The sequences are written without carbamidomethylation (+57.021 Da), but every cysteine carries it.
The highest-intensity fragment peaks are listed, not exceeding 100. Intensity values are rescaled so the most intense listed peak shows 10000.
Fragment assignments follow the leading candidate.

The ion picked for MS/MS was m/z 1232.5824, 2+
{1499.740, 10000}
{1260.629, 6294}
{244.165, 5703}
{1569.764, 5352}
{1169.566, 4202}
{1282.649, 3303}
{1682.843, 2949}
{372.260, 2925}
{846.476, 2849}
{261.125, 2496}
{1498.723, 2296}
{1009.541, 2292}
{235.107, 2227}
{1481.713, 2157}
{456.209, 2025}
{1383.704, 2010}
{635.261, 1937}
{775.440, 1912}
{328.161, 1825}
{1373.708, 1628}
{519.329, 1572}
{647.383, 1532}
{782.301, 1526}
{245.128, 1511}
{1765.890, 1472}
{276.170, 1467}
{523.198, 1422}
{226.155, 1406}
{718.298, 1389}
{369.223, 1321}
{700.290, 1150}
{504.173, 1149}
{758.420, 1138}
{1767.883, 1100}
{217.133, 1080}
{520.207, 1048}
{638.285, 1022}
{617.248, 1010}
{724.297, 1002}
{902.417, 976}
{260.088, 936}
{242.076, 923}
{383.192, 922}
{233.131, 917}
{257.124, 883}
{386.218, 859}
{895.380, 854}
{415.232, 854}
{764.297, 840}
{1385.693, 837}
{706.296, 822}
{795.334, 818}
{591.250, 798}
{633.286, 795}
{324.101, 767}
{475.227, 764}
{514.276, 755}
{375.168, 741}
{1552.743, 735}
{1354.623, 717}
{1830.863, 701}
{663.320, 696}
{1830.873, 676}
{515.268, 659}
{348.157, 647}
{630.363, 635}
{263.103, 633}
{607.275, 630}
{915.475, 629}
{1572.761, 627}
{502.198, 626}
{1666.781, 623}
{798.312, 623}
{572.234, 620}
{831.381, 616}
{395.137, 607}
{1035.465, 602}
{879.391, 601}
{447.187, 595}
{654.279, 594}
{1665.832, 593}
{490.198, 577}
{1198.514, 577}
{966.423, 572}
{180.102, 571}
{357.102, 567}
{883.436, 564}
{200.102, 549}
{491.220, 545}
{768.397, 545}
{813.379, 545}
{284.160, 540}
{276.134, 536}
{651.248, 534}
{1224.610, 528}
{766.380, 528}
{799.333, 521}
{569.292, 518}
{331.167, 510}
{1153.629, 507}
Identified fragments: y2 (244.17) | y3 (372.26) | y4 (519.33) | y5 (647.38) | y6 (775.44) | y7 (846.48) | y8 (1009.54) | y9 (1169.57) | y10 (1282.65) | y11 (1383.70) | y12 (1498.72) | y13 (1569.76) | y14 (1682.84) | b2 (263.10) | b6 (635.26) | b7 (782.30) | b8 (895.38) | b9 (966.42) | y2-H2O (226.16) | y5-NH3 (630.36) | y6-NH3 (758.42) | y12-NH3 (1481.71) | y13-NH3 (1552.74) | y14-NH3 (1665.83) | y15-CH4SO (1765.89) | b5-H2O (504.17) | b6-H2O (617.25) | b7-CH4SO (718.30) | b7-H2O (764.30) | b8-CH4SO (831.38) | b9-CH4SO (902.42) | a2 (235.11) | internal AQ (200.10) | internal LM[+15.9949]-CO (233.13) | internal N[+0.9840]GS-H2O (242.08) | internal QQ (257.12) | internal N[+0.9840]GS (260.09) | internal LM[+15.9949] (261.13) | internal QF (276.13) | internal FK (276.17) | internal CY (324.10) | internal AQQ (328.16) | internal SLM[+15.9949] (348.16) | internal TLC (375.17) | internal CYA (395.14) | internal M[+15.9949]LAD (447.19) | internal AQQF (475.23) | internal YAQQ (491.22)
Candidate peptides:
#1 DFN[+0.9840]GSLM[+15.9949]LADTLCYAQQFKPK 0.90
PTMs: deamidation on N3 and oxidation on M7
Chemical formula: C109H166N26O35S2
Cleavages seen: 15 of 20
Precursor neutral mass: 2463.150 Da
Stretches of unproven order: D1-F2, N3-L6, P20-K21

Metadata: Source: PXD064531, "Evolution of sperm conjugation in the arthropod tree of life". The sample: organism: Cuerna striata; material: spermatostyles (pooled from several males); extract: SDS-PAGE gel slice, in-gel tryptic digest; fraction: gel slice 3. Protein cleavage by trypsin. Analysis was carried out on Orbitrap Fusion Lumos.